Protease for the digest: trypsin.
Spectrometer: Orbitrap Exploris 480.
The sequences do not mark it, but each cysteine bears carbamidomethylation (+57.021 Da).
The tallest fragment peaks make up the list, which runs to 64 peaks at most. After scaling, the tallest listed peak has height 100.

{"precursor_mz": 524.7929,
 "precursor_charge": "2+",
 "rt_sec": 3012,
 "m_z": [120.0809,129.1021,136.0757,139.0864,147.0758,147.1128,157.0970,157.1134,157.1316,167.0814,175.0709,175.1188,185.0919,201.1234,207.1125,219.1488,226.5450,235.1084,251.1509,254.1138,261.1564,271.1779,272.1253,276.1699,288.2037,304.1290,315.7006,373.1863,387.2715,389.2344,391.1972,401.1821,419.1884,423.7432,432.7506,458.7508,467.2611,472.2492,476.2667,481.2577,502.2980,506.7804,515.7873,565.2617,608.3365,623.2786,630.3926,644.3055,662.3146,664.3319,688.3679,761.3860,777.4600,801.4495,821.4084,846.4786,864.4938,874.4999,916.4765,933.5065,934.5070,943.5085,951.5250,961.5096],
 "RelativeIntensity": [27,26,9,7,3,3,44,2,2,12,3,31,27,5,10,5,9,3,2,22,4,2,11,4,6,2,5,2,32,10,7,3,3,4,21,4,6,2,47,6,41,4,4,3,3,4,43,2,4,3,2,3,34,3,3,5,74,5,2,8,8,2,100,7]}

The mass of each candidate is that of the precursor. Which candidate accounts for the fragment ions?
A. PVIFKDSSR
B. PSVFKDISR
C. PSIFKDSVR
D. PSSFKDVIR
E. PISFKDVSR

D (PSSFKDVIR).

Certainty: 99%
Peak assignments:
- immonium F, 120.0809
- SS-CO internal, 147.0758
- a2, 157.0970
- b2-H2O, 167.0814
- SS internal, 175.0709
- y1, 175.1188
- b2, 185.0919
- SF-CO internal, 207.1125
- SF internal, 235.1084
- b3-H2O, 254.1138
- y2-NH3, 271.1779
- b3, 272.1253
- FK internal, 276.1699
- y2, 288.2037
- y5²⁺, 315.7006
- y3, 387.2715
- y6²⁺, 389.2344
- a4, 391.1972
- b4-H2O, 401.1821
- b4, 419.1884
- y7-H2O²⁺, 423.7432
- y7²⁺, 432.7506
- y8-H2O²⁺, 467.2611
- y8²⁺, 476.2667
- y4, 502.2980
- prec-H2O²⁺, 515.7873
- y5, 630.3926
- b6-H2O, 644.3055
- b6, 662.3146
- b7, 761.3860
- y6, 777.4600
- y7-H2O, 846.4786
- y7, 864.4938
- y8-H2O, 933.5065
- y8-NH3, 934.5070
- y8, 951.5250